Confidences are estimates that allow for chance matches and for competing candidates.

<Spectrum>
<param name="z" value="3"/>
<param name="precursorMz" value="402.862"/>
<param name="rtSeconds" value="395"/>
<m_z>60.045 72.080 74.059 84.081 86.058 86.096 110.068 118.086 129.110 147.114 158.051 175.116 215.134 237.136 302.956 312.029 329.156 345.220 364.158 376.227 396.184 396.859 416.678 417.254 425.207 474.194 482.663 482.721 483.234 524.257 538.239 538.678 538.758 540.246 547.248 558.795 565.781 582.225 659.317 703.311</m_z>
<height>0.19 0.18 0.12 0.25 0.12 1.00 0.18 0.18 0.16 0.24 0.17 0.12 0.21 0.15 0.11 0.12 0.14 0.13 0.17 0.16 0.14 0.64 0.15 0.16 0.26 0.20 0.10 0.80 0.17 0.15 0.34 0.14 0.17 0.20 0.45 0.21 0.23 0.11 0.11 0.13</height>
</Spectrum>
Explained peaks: y(1) at 147.114, y(1)++ at 74.059, y(7)++ at 425.207, y(8)++ at 482.721, y(9)++ at 547.248, b(7)++ at 416.678, y(9)-H2O++ at 538.239, a(2) at 215.134, precursor-H2O+++ at 396.859, imm V at 72.080, imm K-NH3 at 84.081, imm L/I at 86.096, imm H at 110.068
First choice: LEDHEAHVEK, 80%

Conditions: Origin (species): Morus alba. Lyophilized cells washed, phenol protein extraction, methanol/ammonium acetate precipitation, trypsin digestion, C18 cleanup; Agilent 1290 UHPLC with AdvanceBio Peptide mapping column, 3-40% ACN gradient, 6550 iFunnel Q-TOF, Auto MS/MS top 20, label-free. Conditions of this sample: material: suspension culture cells; extract: total protein, phenol extraction, tryptic digest. Digested with trypsin. Measured on 6550 iFunnel Q-TOF LC/MS (CID).